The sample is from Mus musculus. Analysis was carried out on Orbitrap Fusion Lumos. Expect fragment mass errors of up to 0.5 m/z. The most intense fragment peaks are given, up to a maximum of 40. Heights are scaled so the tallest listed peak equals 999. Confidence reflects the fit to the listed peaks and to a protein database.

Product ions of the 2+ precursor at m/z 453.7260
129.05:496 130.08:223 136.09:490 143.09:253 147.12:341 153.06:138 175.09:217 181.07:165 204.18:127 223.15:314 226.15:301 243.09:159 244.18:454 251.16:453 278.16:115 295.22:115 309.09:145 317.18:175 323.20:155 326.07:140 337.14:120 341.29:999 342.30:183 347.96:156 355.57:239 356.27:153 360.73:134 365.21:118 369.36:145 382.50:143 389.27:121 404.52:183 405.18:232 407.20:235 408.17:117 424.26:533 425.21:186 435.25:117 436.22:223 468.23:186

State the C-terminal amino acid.
Lysine (K)

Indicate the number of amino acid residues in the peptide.
The peptide is 8 residues long.

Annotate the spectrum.
y1-H2O at 129.05 | b2 at 143.09 | y1 at 147.12 | y2-H2O at 226.15 | y2 at 244.18 | y3 at 341.29 | y4-H3PO4 at 424.26 | y4-H3PO4 iso1 at 425.21 | b5-H3PO4 at 468.23

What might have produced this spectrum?
AANKT(+79.97)PPK
How sure: confident, 99%